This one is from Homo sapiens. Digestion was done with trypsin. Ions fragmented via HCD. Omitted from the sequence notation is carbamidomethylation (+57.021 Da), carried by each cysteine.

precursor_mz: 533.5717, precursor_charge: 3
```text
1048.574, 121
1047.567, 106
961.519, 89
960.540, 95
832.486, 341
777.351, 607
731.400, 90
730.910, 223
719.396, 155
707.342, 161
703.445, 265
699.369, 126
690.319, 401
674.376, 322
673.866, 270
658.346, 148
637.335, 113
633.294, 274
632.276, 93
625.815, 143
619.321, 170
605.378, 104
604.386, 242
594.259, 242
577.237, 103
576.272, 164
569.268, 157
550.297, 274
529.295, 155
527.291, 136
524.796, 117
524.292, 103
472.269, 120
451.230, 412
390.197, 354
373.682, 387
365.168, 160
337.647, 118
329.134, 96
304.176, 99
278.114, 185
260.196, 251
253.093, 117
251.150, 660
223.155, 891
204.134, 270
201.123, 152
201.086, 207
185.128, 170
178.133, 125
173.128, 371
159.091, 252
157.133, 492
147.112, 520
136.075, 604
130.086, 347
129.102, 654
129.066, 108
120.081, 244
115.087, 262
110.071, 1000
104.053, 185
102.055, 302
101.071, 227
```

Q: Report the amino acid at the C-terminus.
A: Lysine, written K.

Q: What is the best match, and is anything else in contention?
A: NNLHDPMSGGWGEGK
Est. probability: 0.99

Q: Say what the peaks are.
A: 110.071 imm. H; 129.102 y1-H2O; 777.351 y8; 147.112 y1; 690.319 y7; 390.197 y4; 130.086 y1-NH3; 102.055 imm. E; 633.294 y6; 204.134 y2; 159.091 imm. W; 594.259 b5; 104.053 imm. M; 576.272 y5; 337.647 b6-NH3++; 577.237 b5-NH3
Further peaks fit a co-eluting peptide: HIAEVSQEVTRSLK, 3+, precursor 532.96. Ions: 251.150 b2; 260.196 y2; 451.230 b4; 550.297 b5; 703.445 y6; 832.486 y7; 960.540 y8